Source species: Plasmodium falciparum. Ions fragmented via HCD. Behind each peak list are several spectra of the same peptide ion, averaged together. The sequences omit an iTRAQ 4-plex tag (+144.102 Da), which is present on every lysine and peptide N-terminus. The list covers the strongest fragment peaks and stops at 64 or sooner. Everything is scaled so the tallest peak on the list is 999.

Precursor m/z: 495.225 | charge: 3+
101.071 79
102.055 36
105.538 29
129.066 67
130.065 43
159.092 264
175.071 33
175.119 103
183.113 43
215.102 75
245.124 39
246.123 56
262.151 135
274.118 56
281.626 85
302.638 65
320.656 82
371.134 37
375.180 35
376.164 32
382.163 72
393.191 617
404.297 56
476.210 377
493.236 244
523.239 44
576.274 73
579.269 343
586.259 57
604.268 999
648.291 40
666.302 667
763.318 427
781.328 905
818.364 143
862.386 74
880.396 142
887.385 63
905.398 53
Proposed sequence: DSEQVDSWMSR - confident
PTMs: only the fixed ones; Elemental formula: C58[13C]3H94N17[15N]O23S; Calculated monoisotopic mass: 1482.6531 Da; Share of listed intensity explained: 89%; Backbone bonds with an ion: 8 of 10; Order not fixed by the main ion series: D1-E3
Peak annotations:
175.119,y(1)
262.151,y(2)
393.191,y(3)
579.269,y(4)
666.302,y(5)
781.328,y(6)
880.396,y(7)
476.210,b(3)
604.268,b(4)
818.364,b(6)
905.398,b(7)
245.124,y(2)-NH3
375.180,y(3)-H2O
376.164,y(3)-NH3
281.626,y(4)-NH3++
648.291,y(5)-H2O
763.318,y(6)-H2O
382.163,y(6)-H2O++
862.386,y(7)-H2O
586.259,b(4)-H2O
887.385,b(7)-H2O
576.274,a(4)
215.102,internal-VD
246.123,internal-SW-CO
274.118,internal-SW
101.071,imm. Q
102.055,imm. E
159.092,imm. W